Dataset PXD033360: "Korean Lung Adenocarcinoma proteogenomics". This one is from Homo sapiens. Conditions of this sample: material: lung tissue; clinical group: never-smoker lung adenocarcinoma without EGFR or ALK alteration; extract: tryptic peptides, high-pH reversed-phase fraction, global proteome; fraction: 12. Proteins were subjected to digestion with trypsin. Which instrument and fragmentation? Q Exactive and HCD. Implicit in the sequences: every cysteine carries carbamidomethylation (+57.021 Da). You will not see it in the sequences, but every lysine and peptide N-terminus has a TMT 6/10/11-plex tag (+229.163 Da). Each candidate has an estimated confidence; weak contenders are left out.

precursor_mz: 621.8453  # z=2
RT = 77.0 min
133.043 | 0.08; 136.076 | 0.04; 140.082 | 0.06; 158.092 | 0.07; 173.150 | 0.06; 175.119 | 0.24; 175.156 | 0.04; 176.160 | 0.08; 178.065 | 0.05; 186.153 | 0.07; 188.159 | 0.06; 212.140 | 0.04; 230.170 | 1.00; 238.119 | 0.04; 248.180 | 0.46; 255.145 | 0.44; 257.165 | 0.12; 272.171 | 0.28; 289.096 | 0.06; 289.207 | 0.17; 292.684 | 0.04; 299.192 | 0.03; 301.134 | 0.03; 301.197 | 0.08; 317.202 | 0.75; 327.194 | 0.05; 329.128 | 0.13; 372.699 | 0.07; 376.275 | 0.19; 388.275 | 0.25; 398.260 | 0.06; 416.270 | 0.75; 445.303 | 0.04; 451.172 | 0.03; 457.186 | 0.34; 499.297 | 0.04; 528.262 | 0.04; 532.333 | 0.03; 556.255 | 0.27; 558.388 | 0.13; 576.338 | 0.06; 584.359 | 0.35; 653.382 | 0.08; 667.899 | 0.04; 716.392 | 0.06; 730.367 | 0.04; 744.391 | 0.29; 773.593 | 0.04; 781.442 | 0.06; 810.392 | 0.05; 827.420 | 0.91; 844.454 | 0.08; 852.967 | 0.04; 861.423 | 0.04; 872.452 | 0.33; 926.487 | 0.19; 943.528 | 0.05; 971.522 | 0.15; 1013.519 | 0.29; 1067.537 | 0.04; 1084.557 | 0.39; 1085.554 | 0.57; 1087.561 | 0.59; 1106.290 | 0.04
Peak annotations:
C(cam) immonium 133.04
y1-NH3 158.09
y1 175.12
intact tag 230.17
y2-NH3 255.15
y2 272.17
internal-CQ 289.10
a1 289.21
b1 317.20
internal-PAC 329.13
a2 388.28
b2-H2O 398.26
b2 416.27
internal-PACQ 457.19
y4 499.30
internal-PACQV 556.26
b4 584.36
a5 716.39
y6 730.37
b5 744.39
y7-NH3 810.39
y7 827.42
a6 844.45
b6 872.45
y8 926.49
a7 943.53
b7 971.52
Ranked matches:
1) SVPACQVPR (firm, 99%)
Modified residues: only the fixed ones
Chemical formula: C50[13C]4H92N15[15N]O15S
Precursor mass error: +0.6 ppm
Backbone bonds with an ion: 8 of 8
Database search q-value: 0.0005
Protein match: Ribonuclease P protein subunit p38 (RPP38, P78345)
Organism: Homo sapiens
Observed mass: 1241.676 Da
Residues the ladder does not order: none